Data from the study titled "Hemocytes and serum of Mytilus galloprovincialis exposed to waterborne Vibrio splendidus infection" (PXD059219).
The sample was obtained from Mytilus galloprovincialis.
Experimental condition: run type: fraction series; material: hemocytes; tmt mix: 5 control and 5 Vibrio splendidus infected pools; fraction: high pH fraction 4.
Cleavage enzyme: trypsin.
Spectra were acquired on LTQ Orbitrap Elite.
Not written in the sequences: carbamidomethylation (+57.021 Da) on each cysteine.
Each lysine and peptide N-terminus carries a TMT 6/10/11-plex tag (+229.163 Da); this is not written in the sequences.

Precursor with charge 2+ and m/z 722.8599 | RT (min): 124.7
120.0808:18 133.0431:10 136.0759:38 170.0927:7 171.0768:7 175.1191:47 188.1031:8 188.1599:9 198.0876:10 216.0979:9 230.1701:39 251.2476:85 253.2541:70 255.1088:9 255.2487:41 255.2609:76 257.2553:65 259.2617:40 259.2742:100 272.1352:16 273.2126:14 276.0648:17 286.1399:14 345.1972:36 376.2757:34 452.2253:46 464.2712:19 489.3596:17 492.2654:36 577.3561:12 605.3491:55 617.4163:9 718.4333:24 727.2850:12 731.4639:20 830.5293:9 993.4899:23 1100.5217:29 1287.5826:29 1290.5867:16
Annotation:
120.0808  immonium F
133.0431  immonium C(cam)
136.0759  immonium Y
175.1191  y1
230.1701  cleaved tag
272.1352  y2-NH3
345.1972  b1
452.2253  y3
464.2712  a2
492.2654  b2
577.3561  a3
605.3491  b3
718.4333  b4
727.2850  y5
993.4899  b6
1100.5217  y8
Proposed peptide: DFLLCDYNR
Estimated probability: 99%
Mods: only the fixed ones | Molecular formula: C61[13C]4H98N15[15N]O19S | Share of listed intensity explained: 39% | Observed mass: 1443.705 Da | Order taken from the database: C5-D6, Y7-N8